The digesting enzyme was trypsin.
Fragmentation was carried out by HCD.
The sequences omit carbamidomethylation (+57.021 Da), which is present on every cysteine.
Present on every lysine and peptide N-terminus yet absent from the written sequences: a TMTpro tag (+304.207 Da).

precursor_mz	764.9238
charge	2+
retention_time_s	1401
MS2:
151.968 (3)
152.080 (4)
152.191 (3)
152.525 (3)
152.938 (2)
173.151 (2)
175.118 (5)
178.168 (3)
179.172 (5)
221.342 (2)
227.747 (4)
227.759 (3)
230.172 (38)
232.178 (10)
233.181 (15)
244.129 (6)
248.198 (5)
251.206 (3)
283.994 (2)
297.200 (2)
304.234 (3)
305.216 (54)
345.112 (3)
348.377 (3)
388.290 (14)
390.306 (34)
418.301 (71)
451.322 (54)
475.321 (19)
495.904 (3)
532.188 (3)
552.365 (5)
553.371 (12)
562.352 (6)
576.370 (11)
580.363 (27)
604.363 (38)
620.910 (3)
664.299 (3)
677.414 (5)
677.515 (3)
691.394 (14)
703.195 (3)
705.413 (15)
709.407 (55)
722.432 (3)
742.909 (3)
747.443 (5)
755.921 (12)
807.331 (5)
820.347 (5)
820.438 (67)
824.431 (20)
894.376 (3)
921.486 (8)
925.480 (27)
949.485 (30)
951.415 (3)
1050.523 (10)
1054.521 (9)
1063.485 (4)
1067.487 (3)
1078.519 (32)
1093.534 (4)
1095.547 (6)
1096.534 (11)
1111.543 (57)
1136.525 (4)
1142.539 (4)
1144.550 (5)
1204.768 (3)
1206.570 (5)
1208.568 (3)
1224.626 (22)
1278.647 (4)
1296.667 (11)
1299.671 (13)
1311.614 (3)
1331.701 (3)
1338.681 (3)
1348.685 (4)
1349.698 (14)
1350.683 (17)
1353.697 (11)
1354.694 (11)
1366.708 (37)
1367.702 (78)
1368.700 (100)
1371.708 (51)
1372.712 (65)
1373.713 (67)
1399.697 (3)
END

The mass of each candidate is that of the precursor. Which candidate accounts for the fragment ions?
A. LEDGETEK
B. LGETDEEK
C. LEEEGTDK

B; LGETDEEK. Number of matched b and y ions: 6 for A, 14 for B and 4 for C.

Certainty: confident
Fragment assignments:
whole tag	305.216
a1	390.306
b1	418.301
y1	451.322
b2	475.321
y2-H2O	562.352
a3	576.370
y2	580.363
b3	604.363
a4	677.414
y3-H2O	691.394
b4	705.413
y3	709.407
precursor-H2O²⁺	755.921
b5	820.438
y4	824.431
a6	921.486
y5	925.480
b6	949.485
a7	1050.523
y6	1054.521
b7	1078.519
y7-H2O	1093.534
y7	1111.543